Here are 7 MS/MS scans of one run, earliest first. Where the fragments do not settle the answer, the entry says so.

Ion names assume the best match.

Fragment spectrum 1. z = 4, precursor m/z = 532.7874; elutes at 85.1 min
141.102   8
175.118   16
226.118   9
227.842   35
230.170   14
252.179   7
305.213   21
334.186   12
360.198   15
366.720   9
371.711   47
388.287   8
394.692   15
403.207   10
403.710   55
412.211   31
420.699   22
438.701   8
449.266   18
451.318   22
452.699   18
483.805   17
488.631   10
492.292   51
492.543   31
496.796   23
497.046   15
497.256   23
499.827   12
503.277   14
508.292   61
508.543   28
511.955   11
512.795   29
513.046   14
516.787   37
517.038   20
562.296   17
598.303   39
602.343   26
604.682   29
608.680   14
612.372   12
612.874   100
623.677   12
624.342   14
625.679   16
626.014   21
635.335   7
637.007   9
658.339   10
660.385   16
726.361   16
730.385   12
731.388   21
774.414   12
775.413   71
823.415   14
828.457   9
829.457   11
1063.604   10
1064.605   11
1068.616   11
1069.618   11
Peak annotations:
305.213 → cleaved tag
403.710 → b4-H3PO4^2+
451.318 → y1
452.699 → b4^2+
499.827 → y3^2+
503.277 → b2-CH4SO
508.292 → prec-H3PO4^4+
508.543 → prec-H3PO4^4+ isotope
516.787 → prec-CH4SO^4+
517.038 → prec-CH4SO^4+ isotope
612.874 → y5^2+
Ranked matches:
1) (+304.21)-M(+15.99)DRT(+79.97)PEK(+304.21)DK(+304.21) [good]
Calculated mass: 2127.1217 Da; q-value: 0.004; Species: Homo sapiens; Residues whose order the peaks leave open: M1-T4, P5-E6, K7-D8

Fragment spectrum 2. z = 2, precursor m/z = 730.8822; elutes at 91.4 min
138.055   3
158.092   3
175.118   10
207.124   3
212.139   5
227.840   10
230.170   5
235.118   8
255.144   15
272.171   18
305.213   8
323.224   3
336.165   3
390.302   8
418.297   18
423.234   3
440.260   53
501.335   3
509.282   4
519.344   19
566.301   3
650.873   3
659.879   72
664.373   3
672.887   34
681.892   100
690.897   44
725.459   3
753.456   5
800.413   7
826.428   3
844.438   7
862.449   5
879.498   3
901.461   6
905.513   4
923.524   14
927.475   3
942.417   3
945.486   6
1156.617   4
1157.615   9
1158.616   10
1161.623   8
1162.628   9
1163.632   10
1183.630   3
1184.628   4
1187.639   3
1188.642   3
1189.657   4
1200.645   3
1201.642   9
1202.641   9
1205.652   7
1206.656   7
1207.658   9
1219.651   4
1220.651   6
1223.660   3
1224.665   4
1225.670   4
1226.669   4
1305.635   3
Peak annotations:
158.092 → y1-NH3
175.118 → y1
207.124 → internal PH-CO
235.118 → internal PH
255.144 → y2-NH3
272.171 → y2
305.213 → cleaved tag
336.165 → internal TPH
390.302 → a1
418.297 → b1
423.234 → y4-NH3
440.260 → y4
501.335 → b2-H2O
509.282 → y5-H3PO4
519.344 → b2
681.892 → prec-H3PO4^2+
725.459 → a4
753.456 → b4
844.438 → y8-H3PO4
923.524 → b6-H3PO4
942.417 → y8
945.486 → y9-H3PO4
Ranked matches:
1) (+304.21)-ITPHTS(+79.97)PAPR [fair]
2) (+304.21)-ITPHT(+79.97)SPAPR [speculative]
The site of the modification is ambiguous.
Species: Homo sapiens

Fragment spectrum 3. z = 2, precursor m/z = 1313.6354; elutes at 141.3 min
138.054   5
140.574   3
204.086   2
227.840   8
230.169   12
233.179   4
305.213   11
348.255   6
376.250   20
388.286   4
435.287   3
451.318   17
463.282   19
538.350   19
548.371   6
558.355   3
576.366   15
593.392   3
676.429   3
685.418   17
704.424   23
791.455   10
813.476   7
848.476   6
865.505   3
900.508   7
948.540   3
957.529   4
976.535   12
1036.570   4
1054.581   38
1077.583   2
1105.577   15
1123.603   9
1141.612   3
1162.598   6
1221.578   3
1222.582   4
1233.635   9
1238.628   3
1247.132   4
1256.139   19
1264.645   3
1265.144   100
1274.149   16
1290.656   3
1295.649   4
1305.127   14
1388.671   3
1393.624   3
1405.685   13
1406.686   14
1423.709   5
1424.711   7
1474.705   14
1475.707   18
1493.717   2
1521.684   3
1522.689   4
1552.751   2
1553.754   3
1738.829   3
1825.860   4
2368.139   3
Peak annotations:
305.213 → cleaved tag
348.255 → a1
376.250 → b1
435.287 → a2
451.318 → y1
463.282 → b2
538.350 → y2
548.371 → a3
558.355 → b3-H2O
576.366 → b3
676.429 → a4
685.418 → y3
704.424 → b4
791.455 → b5
813.476 → y4
848.476 → b6
900.508 → y5
948.540 → a7
957.529 → y6
976.535 → b7
1036.570 → y7-H2O
1054.581 → y7
1077.583 → a8
1105.577 → b8
1123.603 → y8-H3PO4
1162.598 → b9
1221.578 → y8
1222.582 → y8 isotope
1233.635 → b10
1238.628 → y9-H3PO4
1264.645 → prec-H3PO4^2+
1290.656 → b11
1295.649 → y10-H3PO4
1305.127 → prec-NH3^2+
1393.624 → y10
1405.685 → b12
1406.686 → b12 isotope
1423.709 → y12-H3PO4
1424.711 → y12-H3PO4 isotope
1474.705 → b13-H3PO4
1475.707 → b13-H3PO4 isotope
1521.684 → y12
1522.689 → y12 isotope
1552.751 → y13-H3PO4
1553.754 → y13-H3PO4 isotope
Ranked matches:
1) (+304.21)-ASLQSGQEGAGDS(+79.97)PGSQFSK(+304.21) [firm]
Calculated mass: 2625.2569 Da; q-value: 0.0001; Species: Homo sapiens; Residues whose order the peaks leave open: none

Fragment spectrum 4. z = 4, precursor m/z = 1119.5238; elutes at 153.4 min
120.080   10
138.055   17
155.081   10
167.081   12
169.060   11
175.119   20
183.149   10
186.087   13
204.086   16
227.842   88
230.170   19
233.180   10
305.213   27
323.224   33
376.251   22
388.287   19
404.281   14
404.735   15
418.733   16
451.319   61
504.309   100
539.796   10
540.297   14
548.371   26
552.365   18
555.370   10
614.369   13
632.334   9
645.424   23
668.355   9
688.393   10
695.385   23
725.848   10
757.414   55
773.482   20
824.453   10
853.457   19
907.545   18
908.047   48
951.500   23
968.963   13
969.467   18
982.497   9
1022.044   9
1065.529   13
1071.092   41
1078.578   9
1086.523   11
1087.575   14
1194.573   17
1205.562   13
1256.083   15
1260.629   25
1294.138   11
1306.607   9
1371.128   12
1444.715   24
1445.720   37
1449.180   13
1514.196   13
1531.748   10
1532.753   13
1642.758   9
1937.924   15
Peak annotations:
120.080 → imm(F)
175.119 → y1
305.213 → cleaved tag
376.251 → b1
504.309 → b2
688.393 → b4
695.385 → y5
757.414 → b5-H3PO4
951.500 → y7
968.963 → y18^2+
969.467 → y18^2+ isotope
1065.529 → b7
1194.573 → b8
1260.629 → y10
1444.715 → y12
1445.720 → y12 isotope
1531.748 → y13
1532.753 → y13 isotope
Ranked matches:
1) (+304.21)-AQPSS(+79.97)PLEGQAEGVETTGSQEAPGGGHSPSPPDQQPIYFR [good]
Calculated mass: 4474.0675 Da; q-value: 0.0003; Species: Homo sapiens; Residues whose order the peaks leave open: P3-S4, S5-L7, G9-A22, P23-H27, P29-S30, P31-D33, P36-F39

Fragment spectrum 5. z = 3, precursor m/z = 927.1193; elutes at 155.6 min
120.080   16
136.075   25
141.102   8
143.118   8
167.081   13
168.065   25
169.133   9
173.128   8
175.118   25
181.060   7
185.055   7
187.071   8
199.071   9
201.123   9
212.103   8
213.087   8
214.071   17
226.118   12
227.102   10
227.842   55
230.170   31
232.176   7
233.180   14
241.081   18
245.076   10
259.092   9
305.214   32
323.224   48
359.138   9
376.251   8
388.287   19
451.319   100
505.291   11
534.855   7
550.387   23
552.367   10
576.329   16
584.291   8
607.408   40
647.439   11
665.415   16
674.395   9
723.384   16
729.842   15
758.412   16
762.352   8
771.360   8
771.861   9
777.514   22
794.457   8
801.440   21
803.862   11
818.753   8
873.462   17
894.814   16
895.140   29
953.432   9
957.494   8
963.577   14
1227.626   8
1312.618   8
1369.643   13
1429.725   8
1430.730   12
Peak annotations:
136.075 → imm(Y)
305.214 → cleaved tag
451.319 → y1
550.387 → y2
607.408 → y3
729.842 → b10-H3PO4^2+
777.514 → y5
963.577 → y7
Ranked matches:
1) (+304.21)-RTGYES(+79.97)GEYEM(+15.99)LGEGLGVK(+304.21) [fair]
2) (+304.21)-RTGY(+79.97)ESGEYEM(+15.99)LGEGLGVK(+304.21) [speculative]
3) (+304.21)-RTGYESGEY(+79.97)EM(+15.99)LGEGLGVK(+304.21) [speculative]
The site of the modification is ambiguous.
Species: Homo sapiens

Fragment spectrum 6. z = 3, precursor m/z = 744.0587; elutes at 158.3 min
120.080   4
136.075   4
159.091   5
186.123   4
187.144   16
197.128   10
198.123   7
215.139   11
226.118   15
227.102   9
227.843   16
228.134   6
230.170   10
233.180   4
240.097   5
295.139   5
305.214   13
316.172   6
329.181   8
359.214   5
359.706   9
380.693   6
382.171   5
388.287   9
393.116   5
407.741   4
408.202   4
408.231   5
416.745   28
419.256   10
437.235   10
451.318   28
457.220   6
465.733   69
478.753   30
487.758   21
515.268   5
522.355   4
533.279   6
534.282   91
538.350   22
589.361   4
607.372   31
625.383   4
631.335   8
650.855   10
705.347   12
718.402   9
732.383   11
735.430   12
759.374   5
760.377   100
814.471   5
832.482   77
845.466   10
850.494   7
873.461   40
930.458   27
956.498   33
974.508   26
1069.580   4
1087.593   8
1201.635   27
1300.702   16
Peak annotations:
187.144 → internal IT-CO
197.128 → internal VP
198.123 → internal PQ-CO
215.139 → internal IT
226.118 → internal PQ
227.102 → internal PE
228.134 → internal IN
305.214 → cleaved tag
329.181 → internal TIN
393.116 → internal PQS(+79.97)
408.202 → y4-H2O^2+
416.745 → y5-H3PO4^2+
419.256 → b1
451.318 → y1
457.220 → y5-NH3^2+
465.733 → y5^2+
515.268 → y6^2+
534.282 → b2
538.350 → y2
607.372 → y3-H3PO4
631.335 → b3
705.347 → y3
732.383 → a4
735.430 → y4-H3PO4
760.377 → b4
832.482 → y5-H3PO4
845.466 → a5
873.461 → b5
930.458 → y5
956.498 → b6-H2O
974.508 → b6
1069.580 → b7-H2O
1087.593 → b7
1201.635 → b8
1300.702 → b9
Ranked matches:
1) (+304.21)-NDPEITINVPQS(+79.97)SK(+304.21) [firm]
Calculated mass: 2229.1539 Da; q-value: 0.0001; Species: Homo sapiens; Residues whose order the peaks leave open: P10-Q11

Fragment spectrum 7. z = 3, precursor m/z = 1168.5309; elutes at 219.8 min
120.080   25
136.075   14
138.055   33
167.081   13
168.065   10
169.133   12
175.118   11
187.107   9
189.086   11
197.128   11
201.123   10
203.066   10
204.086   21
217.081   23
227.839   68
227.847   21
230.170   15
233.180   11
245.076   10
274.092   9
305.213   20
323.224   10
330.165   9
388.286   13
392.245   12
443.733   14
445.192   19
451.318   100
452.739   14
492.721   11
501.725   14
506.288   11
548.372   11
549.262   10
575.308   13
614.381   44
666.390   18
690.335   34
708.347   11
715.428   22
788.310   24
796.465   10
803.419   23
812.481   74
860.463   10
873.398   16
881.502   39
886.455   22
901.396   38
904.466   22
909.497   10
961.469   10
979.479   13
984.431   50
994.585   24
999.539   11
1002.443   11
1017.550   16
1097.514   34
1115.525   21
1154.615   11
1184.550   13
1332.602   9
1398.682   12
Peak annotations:
120.080 → imm(F)
136.075 → imm(Y)
189.086 → internal SE-CO
201.123 → internal IS
203.066 → internal DS
217.081 → internal SE
245.076 → internal DE
305.213 → cleaved tag
330.165 → internal DIT
392.245 → b1
445.192 → internal SELD
451.318 → y1
506.288 → b2
575.308 → b3-H3PO4
614.381 → y2
690.335 → b4-H3PO4
715.428 → y3
788.310 → b4
803.419 → b5-H3PO4
812.481 → y4
873.398 → a5
881.502 → y5-H3PO4
901.396 → b5
904.466 → b6-H3PO4
961.469 → y5-H2O
979.479 → y5
984.431 → b6-H2O
994.585 → y6-H3PO4
1002.443 → b6
1017.550 → b7-H3PO4
1097.514 → b7-H2O
1115.525 → b7
1154.615 → y7-H3PO4
1184.550 → b8-H2O
1398.682 → y9-H3PO4
Ranked matches:
1) (+304.21)-SNS(+79.97)DITISELDVDSFDEC(+57.02)IS(+79.97)PTYK(+304.21) [firm]
Calculated mass: 3502.5637 Da; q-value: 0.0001; Species: Homo sapiens; Residues whose order the peaks leave open: S3-D4, S8-I19

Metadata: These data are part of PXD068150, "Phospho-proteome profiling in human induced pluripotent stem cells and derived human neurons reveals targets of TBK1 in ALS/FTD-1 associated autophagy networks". The sample originates from Homo sapiens. The study identifies TBK1 phosphorylation targets linked to ALS/FTD by comparing isogenic induced pluripotent stem cell lines with different TBK1 genotypes, both as proliferating stem cells and as induced excitatory neurons. Samples were multiplexed with TMTpro 18-plex labels and analysed by phosphoproteomics normalised to protein abundance. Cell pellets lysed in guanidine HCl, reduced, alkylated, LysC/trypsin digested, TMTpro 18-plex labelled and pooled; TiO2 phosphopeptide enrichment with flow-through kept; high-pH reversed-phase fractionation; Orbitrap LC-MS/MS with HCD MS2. Experimental condition: method: TMTpro 18-plex, Orbitrap HCD MS2. The protease here was trypsin. Fragmentation was done with HCD.